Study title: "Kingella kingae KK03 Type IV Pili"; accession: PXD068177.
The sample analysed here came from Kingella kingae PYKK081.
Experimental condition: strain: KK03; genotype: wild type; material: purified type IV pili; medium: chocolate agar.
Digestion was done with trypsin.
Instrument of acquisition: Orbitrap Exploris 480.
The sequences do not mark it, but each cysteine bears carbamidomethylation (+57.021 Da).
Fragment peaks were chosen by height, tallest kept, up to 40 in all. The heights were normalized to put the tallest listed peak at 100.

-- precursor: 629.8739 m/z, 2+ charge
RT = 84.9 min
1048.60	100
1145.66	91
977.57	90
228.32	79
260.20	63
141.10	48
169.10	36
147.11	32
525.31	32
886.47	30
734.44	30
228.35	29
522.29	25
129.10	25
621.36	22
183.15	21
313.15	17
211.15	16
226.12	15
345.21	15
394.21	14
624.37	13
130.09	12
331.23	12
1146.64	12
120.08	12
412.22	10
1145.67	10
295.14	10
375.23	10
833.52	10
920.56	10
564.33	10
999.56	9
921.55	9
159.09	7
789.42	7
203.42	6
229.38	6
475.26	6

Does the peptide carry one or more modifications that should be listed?
No, there is none to report.

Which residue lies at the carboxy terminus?
That is lysine (K).

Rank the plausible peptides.
IPAGSVLVFDIK
Confidence: very strong

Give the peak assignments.
147.11 → y1
260.20 → y2
375.23 → y3
522.29 → y4
621.36 → y5
734.44 → y6
833.52 → y7
920.56 → y8
977.57 → y9
1048.60 → y10
1145.66 → y11
211.15 → b2
525.31 → b6
999.56 → b10
129.10 → y1-H2O
130.09 → y1-NH3
564.33 → y11-H2O++
183.15 → a2
141.10 → internal PA-CO
169.10 → internal PA
226.12 → internal PAG
313.15 → internal PAGS
475.26 → internal LVFD
120.08 → immonium F

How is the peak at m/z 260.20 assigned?
m/z 260.20 is due to y2, that is, the last 2 residues (IK), charge 1+.

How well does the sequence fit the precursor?
The theoretical m/z is 629.8739, which gives an error of 0.0 ppm.

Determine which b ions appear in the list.
b2, b6 and b10.